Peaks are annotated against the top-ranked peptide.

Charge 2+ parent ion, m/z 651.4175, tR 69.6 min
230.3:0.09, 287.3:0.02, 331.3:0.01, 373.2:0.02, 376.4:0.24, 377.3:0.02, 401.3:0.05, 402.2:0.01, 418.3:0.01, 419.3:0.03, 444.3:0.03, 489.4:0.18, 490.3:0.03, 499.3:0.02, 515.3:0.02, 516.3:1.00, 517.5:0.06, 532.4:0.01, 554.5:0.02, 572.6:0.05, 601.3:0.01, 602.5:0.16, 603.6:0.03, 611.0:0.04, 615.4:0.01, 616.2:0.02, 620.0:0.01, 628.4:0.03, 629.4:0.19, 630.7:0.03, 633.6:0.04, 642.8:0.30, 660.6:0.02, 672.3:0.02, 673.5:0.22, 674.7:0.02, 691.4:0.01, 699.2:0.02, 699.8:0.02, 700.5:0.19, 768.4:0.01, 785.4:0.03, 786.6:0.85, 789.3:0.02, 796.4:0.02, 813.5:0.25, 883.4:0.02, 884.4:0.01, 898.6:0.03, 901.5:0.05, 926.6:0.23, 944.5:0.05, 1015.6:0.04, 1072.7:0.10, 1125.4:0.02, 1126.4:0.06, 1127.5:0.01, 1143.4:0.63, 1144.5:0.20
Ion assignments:
376.4	y(1) +K[TMT6plex]
489.4	y(2) +L
602.5	y(3) +L
673.5	y(4) +A
786.6	y(5) +I
1015.6	y(7) +ND
287.3	b(1) +[TMT6plex]-G
401.3	b(2) +N
516.3	b(3) +D
629.4	b(4) +I
700.5	b(5) +A
813.5	b(6) +L
926.6	b(7) +L
898.6	a(7)
642.8	precursor-H2O²⁺
377.3	y(1)+i
402.2	b(2)+i
490.3	y(2)+i
517.5	b(3)+i
603.6	y(3)+i
Candidates, best first: {"[TMT6plex]-GNDIALLK[TMT6plex]": "45%", "[TMT6plex]-GNDIALIK[TMT6plex]": "45%"}
Leucine and isoleucine cannot be told apart here.
Neutral mass: 1300.820 Da

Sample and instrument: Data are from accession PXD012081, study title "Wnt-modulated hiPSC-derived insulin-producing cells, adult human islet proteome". Taxonomy: Homo sapiens. Sample conditions: run type: fraction series; material: hiPSC-derived pancreatic endocrine cells and adult pancreatic islets (mixed in TMT pool); extract: basic pH reversed-phase peptide fraction. The digestion used trypsin. Precursors were fragmented using CID; instrument: Orbitrap Fusion. Fragment tolerance: 0.5 m/z.